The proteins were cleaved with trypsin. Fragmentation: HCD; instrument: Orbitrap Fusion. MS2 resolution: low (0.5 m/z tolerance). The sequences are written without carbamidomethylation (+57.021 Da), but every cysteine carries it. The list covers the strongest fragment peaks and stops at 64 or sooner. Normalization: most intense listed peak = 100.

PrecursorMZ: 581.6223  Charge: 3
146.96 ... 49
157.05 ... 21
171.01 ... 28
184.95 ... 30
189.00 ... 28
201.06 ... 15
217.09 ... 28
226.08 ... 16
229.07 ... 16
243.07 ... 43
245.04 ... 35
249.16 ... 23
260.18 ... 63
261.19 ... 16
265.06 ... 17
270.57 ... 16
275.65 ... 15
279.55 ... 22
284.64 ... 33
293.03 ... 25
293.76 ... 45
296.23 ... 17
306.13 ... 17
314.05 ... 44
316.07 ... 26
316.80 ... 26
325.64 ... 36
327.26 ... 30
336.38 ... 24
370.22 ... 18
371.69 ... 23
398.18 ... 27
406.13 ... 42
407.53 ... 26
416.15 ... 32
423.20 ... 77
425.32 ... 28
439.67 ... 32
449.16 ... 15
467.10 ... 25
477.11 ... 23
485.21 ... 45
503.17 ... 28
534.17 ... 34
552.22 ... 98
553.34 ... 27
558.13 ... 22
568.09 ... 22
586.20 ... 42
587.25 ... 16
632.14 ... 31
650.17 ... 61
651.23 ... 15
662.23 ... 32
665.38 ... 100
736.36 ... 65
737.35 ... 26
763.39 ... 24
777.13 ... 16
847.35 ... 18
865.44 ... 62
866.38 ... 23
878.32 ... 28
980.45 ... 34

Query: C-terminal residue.
Lysine [K].

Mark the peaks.
* 146.96 = y1 +K
* 260.18 = y2 +L
* 423.20 = y3 +Y
* 552.22 = y4 +E
* 665.38 = y5 +I
* 736.36 = y6 +A
* 865.44 = y7 +E
* 980.45 = y8 +D
* 217.09 = b2 +TD
* 416.15 = b4 +KA
* 503.17 = b5 +S
* 650.17 = b6 +M(ox)
* 325.64 = b6++
* 763.39 = b7 +L
* 878.32 = b8 +D
* 439.67 = b8++
* 847.35 = y7-H2O
* 398.18 = b4-H2O
* 485.21 = b5-H2O
* 189.00 = a2
* 553.34 = y4 isotope
* 651.23 = b6 isotope
* 737.35 = y6 isotope
* 866.38 = y7 isotope

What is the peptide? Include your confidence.
TDKASM(ox)LDEAIEYLK [high]